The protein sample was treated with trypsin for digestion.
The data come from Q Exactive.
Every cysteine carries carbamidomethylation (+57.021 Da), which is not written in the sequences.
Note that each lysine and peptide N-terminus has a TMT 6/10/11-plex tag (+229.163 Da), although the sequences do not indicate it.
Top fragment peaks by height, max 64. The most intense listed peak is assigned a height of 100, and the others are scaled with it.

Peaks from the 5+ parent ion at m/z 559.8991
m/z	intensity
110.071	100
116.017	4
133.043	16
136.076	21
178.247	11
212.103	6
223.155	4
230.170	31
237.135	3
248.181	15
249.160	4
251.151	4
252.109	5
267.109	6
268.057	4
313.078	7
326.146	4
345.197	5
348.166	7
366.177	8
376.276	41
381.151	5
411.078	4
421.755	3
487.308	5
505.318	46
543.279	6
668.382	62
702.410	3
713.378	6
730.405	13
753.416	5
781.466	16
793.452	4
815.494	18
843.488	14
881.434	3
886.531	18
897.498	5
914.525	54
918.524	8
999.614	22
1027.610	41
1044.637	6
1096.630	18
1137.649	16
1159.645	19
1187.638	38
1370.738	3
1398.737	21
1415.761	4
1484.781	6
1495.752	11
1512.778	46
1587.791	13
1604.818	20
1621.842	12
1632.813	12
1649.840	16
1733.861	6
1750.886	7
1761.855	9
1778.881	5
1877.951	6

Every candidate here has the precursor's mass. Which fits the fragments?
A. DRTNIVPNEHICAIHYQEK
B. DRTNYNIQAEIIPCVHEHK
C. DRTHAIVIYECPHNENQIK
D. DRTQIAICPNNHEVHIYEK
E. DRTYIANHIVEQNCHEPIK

D, namely DRTQIAICPNNHEVHIYEK. Number of matched b and y ions: 4 for A, 3 for B, 4 for C, 17 for D and 3 for E.

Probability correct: 99%
Ion assignments: 110.071 (imm(H)); 133.043 (imm(C(cam))); 136.076 (imm(Y)); 212.103 (internal PN); 230.170 (whole tag); 237.135 (internal VH); 251.151 (b_2^2); 252.109 (internal NH); 267.109 (internal HE); 326.146 (internal PNN); 345.197 (b_1); 348.166 (internal HEV-H2O); 366.177 (internal HEV); 376.276 (y_1); 381.151 (internal NHE); 487.308 (y_2-H2O); 505.318 (y_2); 668.382 (y_3); 702.410 (a_4); 713.378 (b_4-NH3); 730.405 (b_4); 781.466 (y_4); 815.494 (a_5); 843.488 (b_5); 881.434 (b_13-NH3^2); 886.531 (a_6); 897.498 (b_6-NH3); 914.525 (b_6); 918.524 (y_5); 999.614 (a_7); 1027.610 (b_7); 1159.645 (a_8); 1187.638 (b_8); 1370.738 (a_10); 1398.737 (b_10); 1484.781 (a_11); 1495.752 (b_11-NH3); 1512.778 (b_11); 1621.842 (a_12); 1632.813 (b_12-NH3); 1649.840 (b_12); 1750.886 (a_13); 1761.855 (b_13-NH3); 1778.881 (b_13); 1877.951 (b_14)